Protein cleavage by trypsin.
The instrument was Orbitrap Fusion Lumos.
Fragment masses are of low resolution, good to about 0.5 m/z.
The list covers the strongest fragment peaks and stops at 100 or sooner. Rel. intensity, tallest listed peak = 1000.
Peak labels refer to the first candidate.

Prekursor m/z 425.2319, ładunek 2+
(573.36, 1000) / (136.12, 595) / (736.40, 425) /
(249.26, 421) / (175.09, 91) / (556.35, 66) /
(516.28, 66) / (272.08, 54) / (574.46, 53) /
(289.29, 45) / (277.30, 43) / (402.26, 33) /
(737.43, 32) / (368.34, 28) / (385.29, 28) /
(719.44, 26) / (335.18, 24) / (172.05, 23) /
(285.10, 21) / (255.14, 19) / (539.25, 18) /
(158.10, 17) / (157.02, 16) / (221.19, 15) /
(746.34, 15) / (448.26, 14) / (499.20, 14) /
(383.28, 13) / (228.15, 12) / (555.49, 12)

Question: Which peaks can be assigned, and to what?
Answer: 573.36 y5; 136.12 immonium Y; 736.40 y6; 249.26 a2; 175.09 y1; 556.35 y5-NH3; 516.28 y4; 272.08 y2-NH3; 574.46 y5 13C; 289.29 y2; 277.30 b2; 402.26 y3; 737.43 y6 13C; 385.29 y3-NH3; 719.44 y6-NH3; 448.26 b4

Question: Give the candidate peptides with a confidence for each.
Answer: LYGNLNR - 0.99

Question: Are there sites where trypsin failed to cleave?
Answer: No, none.

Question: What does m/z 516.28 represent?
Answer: m/z 516.28 is y4: the last 4 residues (NLNR), charge 1+.

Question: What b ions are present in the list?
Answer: b2 and b4.

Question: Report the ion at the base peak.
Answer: m/z 573.36 is labelled y5, which refers to the last 5 residues (GNLNR), charge 1+.